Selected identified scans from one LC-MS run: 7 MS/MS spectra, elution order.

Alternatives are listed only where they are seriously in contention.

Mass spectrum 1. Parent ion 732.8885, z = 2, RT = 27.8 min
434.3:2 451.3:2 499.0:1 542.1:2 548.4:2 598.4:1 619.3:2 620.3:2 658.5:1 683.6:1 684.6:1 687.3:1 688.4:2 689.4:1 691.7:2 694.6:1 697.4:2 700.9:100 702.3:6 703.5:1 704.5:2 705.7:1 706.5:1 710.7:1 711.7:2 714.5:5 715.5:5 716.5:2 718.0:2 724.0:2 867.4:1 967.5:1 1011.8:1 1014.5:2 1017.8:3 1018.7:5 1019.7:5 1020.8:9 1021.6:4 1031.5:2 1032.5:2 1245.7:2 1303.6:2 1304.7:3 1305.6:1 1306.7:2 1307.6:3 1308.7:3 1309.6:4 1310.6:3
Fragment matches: 697.4 = y3, 1031.5 = y6, 1032.5 = y6 iso1
Candidate: (tmtpro)-ESSC(cam)VM(ox)K(tmtpro), probability 0.90
PTMs: a TMTpro tag on the N-terminus, carbamidomethylation on C4, oxidation on M6 and a TMTpro tag on K7
Monoisotopic mass: 1463.7609 Da
Organism: Homo sapiens

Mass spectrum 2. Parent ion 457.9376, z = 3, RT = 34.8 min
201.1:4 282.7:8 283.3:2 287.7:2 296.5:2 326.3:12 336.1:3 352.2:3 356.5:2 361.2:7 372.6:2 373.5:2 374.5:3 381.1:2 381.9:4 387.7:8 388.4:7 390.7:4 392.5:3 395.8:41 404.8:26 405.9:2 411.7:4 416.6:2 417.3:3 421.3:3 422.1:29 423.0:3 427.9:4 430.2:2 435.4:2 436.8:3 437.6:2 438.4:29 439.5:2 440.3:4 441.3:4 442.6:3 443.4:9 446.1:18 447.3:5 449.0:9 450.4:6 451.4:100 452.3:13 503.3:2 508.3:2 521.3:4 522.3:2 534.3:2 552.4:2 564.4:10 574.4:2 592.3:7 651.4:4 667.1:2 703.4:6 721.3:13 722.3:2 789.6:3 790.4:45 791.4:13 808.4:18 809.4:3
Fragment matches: 451.4 = y1, 564.4 = y2, 282.7 = y2²⁺, 651.4 = y3, 326.3 = y3²⁺, 521.3 = b2, 592.3 = b3, 721.3 = b4, 361.2 = b4²⁺, 808.4 = b5, 404.8 = b5²⁺, 703.4 = b4-H2O, 790.4 = b5-H2O, 395.8 = b5-H2O²⁺, 452.3 = y1 iso1, 522.3 = b2 iso1, 722.3 = b4 iso1, 791.4 = b5-H2O iso1, 809.4 = b5 iso1
Candidate: (tmtpro)-SEAESLK(tmtpro), probability 0.95
PTMs: a TMTpro tag on the N-terminus and a TMTpro tag on K7
Monoisotopic mass: 1370.7902 Da
Organism: Homo sapiens

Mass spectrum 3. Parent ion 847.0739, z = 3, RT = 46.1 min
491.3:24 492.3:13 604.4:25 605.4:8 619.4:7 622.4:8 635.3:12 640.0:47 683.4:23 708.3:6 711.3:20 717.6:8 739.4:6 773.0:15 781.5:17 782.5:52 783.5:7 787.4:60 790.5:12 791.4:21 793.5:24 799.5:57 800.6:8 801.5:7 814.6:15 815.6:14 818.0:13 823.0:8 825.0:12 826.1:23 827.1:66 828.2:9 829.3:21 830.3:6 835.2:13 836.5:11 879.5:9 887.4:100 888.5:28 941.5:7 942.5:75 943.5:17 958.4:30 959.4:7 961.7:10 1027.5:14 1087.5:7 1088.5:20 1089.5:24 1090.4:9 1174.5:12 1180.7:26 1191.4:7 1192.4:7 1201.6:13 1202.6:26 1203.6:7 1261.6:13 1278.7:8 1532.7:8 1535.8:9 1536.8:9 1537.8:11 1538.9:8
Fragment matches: 887.4 = y9, 958.4 = y10, 1087.5 = y11, 1174.5 = y12, 1261.6 = y13, 799.5 = y17²⁺, 879.5 = y18²⁺, 635.3 = b4, 782.5 = b5, 942.5 = b6, 1278.7 = b10, 640.0 = b10²⁺, 683.4 = b11²⁺, 791.4 = b13²⁺, 827.1 = b14²⁺, 961.7 = b17²⁺, 941.5 = y10-NH3, 622.4 = y13-H2O²⁺, 818.0 = b14-H2O²⁺, 790.5 = y8 or y17-H2O²⁺, 783.5 = b5 iso1, 888.5 = y9 iso1, 943.5 = b6 iso1, 959.4 = y10 iso1
Candidate: (tmtpro)-ASTAFC(cam)PPAASSEAPDGPSSTAR, probability 0.90
PTMs: a TMTpro tag on the N-terminus and carbamidomethylation on C6
Monoisotopic mass: 2538.1981 Da
Organism: Homo sapiens

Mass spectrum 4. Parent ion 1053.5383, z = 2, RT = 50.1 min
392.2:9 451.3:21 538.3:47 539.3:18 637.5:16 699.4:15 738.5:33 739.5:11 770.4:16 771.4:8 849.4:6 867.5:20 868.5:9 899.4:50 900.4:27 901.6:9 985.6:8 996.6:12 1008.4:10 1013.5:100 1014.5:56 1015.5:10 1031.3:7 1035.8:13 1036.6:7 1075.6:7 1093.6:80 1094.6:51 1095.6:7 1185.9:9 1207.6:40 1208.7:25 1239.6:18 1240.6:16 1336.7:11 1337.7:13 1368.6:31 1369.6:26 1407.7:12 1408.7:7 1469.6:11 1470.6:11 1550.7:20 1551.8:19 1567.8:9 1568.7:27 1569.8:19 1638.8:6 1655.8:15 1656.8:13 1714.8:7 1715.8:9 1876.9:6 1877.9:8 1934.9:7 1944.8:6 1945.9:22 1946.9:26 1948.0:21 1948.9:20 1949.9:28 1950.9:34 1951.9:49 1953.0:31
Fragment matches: 451.3 = y1, 538.3 = y2, 637.5 = y3, 738.5 = y4, 867.5 = y5, 996.6 = y6, 1093.6 = y7, 1207.6 = y8, 1336.7 = y9, 1407.7 = y10, 1567.8 = y11, 1714.8 = y12, 392.2 = b1, 539.3 = b2, 699.4 = b3, 770.4 = b4, 899.4 = b5, 1013.5 = b6, 1239.6 = b8, 1368.6 = b9, 1469.6 = b10, 1568.7 = b11, 1655.8 = b12, 1075.6 = y7-H2O, 1638.8 = b12-NH3, 1550.7 = b11-H2O or y11-NH3, 739.5 = y4 iso1, 771.4 = b4 iso1, 868.5 = y5 iso1, 900.4 = b5 iso1, 1014.5 = b6 iso1, 1094.6 = y7 iso1, 1208.7 = y8 iso1, 1240.6 = b8 iso1, 1369.6 = b9 iso1, 1408.7 = y10 iso1, 1470.6 = b10 iso1, 1569.8 = b11 iso1, 1656.8 = b12 iso1, 1715.8 = y12 iso1
Candidate: (tmtpro)-SFC(cam)AENPEETVSK(tmtpro), probability 0.99
PTMs: a TMTpro tag on the N-terminus, carbamidomethylation on C3 and a TMTpro tag on K13
Monoisotopic mass: 2105.0596 Da
Organism: Homo sapiens

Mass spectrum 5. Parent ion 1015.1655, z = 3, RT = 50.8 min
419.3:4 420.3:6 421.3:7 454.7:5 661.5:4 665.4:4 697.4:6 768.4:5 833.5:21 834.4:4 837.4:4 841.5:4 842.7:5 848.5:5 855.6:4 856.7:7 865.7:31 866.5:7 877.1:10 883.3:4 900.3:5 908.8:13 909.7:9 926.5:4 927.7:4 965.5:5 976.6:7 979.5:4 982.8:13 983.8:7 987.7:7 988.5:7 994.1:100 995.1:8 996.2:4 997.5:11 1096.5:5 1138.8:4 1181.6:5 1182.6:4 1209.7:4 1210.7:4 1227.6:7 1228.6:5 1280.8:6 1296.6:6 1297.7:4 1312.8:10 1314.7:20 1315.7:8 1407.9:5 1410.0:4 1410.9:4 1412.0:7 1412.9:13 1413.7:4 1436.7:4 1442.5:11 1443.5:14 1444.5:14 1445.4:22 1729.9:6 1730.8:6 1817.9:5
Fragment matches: 841.5 = y4, 421.3 = y4²⁺, 1729.9 = y12, 865.7 = y12²⁺, 908.8 = y13²⁺, 965.5 = y14²⁺, 1138.8 = y18²⁺, 1312.8 = y21²⁺, 420.3 = b1, 697.4 = b3, 768.4 = b4, 855.6 = b5, 926.5 = b6, 1227.6 = b9, 1314.7 = b10, 837.4 = b5-H2O, 1096.5 = b8-H2O, 1209.7 = b9-H2O, 1296.6 = b10-H2O, 1228.6 = b9 iso1, 1315.7 = b10 iso1, 1730.8 = y12 iso1
Candidate: (tmtpro)-DYNASASTISPPSSM(ox)EEDK(tmtpro)FSR, probability 0.90
PTMs: a TMTpro tag on the N-terminus, oxidation on M15 and a TMTpro tag on K19
Monoisotopic mass: 3042.4737 Da
Organism: Homo sapiens

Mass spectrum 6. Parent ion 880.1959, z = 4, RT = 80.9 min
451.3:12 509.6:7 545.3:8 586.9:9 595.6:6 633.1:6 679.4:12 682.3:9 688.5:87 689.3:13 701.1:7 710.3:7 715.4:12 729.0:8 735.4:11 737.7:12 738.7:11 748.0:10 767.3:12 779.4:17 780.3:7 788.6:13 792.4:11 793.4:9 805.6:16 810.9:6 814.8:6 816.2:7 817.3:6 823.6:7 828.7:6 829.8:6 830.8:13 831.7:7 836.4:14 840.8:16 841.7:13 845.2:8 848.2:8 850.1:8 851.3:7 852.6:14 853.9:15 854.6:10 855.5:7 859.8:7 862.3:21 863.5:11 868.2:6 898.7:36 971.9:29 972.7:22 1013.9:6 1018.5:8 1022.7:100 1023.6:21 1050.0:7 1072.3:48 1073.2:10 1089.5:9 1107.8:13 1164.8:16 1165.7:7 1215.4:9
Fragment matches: 451.3 = y1, 633.1 = y8²⁺, 748.0 = y10²⁺, 805.6 = y11²⁺, 898.7 = y13²⁺, 1022.7 = y15²⁺, 682.3 = y15³⁺, 1072.3 = y16²⁺, 1107.8 = y17²⁺, 1164.8 = y18²⁺, 1215.4 = y19²⁺, 735.4 = b4, 792.4 = b5, 1018.5 = b7, 1089.5 = b8, 688.5 = b11²⁺, 788.6 = b13²⁺, 862.3 = b14²⁺, 779.4 = b13-H2O²⁺, 971.9 = y14²⁺ or y24³⁺
Candidate: (tmtpro)-EDGEGPEATNAVTFDADDDSIIHLLHK(tmtpro), probability 0.99
PTMs: a TMTpro tag on the N-terminus and a TMTpro tag on K27
Monoisotopic mass: 3516.7506 Da
Organism: Homo sapiens

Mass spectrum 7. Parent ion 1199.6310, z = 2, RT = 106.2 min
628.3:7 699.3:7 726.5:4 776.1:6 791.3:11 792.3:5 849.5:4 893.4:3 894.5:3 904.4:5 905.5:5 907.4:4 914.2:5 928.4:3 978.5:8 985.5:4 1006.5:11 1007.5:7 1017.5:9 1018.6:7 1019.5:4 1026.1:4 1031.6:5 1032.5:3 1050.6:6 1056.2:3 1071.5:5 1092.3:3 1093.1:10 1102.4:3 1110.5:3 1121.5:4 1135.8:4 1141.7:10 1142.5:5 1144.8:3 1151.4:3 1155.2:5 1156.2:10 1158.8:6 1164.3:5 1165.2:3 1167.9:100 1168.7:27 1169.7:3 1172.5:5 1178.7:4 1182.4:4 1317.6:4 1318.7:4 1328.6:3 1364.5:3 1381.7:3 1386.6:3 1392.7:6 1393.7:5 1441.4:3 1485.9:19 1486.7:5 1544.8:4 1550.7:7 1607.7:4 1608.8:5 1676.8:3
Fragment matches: 893.4 = y7, 1006.5 = y8, 1121.5 = y9, 1381.7 = y11, 1607.7 = y13, 791.3 = b6, 904.4 = b7, 1017.5 = b8, 1392.7 = b11, 792.3 = b6 iso1, 1007.5 = y8 iso1, 1018.6 = b8 iso1, 1393.7 = b11 iso1
Candidate: (tmtpro)-GAGGEDLIM(ox)LDIYAIEELR, probability 0.90
PTMs: a TMTpro tag on the N-terminus and oxidation on M9
Monoisotopic mass: 2397.2422 Da
Organism: Homo sapiens

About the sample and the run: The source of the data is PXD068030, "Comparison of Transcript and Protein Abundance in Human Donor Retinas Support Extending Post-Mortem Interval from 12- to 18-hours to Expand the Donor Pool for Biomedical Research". The sample under study is from Homo sapiens. Conditions of this sample: material: retina (macular punch inferior to fovea); mixed in multiplex: post-mortem interval 12 h and 18 h, 7 donors; fraction: high pH fraction 21% acetonitrile. Protease: trypsin. Instrument and fragmentation method: Orbitrap Eclipse, CID. Fragment tolerance: 0.5 m/z.